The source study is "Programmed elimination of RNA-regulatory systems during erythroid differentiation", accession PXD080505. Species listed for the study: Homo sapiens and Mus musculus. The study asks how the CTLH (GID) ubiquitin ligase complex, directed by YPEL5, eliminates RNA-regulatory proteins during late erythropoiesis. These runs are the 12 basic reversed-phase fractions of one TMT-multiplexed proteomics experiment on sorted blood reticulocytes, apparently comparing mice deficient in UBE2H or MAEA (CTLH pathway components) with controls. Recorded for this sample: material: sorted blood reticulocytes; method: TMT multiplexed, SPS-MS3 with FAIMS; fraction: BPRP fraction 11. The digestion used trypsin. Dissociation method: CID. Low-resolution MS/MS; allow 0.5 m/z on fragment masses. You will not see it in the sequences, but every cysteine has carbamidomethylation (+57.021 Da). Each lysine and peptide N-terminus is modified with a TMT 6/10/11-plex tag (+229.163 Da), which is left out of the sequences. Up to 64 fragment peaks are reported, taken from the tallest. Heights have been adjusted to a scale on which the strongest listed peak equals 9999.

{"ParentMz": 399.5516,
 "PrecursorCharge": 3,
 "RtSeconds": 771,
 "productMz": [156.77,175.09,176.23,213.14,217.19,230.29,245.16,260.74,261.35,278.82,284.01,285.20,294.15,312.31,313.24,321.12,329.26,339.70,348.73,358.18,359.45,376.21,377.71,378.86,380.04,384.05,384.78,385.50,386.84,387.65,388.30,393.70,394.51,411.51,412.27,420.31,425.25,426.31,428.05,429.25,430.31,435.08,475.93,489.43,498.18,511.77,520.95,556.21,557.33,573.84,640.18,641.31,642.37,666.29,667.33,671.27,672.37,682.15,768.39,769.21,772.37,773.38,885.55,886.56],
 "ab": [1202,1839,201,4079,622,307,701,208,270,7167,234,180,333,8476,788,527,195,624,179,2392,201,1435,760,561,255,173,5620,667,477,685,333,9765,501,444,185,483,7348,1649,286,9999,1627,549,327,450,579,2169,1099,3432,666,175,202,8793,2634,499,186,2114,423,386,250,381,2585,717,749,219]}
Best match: QAPDMLHR, 0.99
PTMs: only the fixed ones
Chemical formula: C48[13C]4H86N15[15N]O14S
Bonds covered: 7 of 7
Observed mass: 1195.633 Da
Peptide ends: one end was not made by the enzyme
Residues whose order the peaks leave open: none
Matched peaks:
156.77: y2++
175.09: y1
213.14: y3++
278.82: y4++
294.15: y2-H2O
312.31: y2 or b4-H2O++
321.12: b4++
358.18: b1
377.71: b5-H2O++
384.78: y6++
386.84: b5++
393.70: precursor-H2O+++
420.31: y7++
425.25: y3
426.31: y3 isotope
429.25: b2
430.31: b2 isotope
511.77: b7++
556.21: y4
557.33: y4 isotope
641.31: b4
642.37: b4 isotope
671.27: y5
672.37: y5 isotope
768.39: y6
772.37: b5
773.38: b5 isotope
885.55: b6
886.56: b6 isotope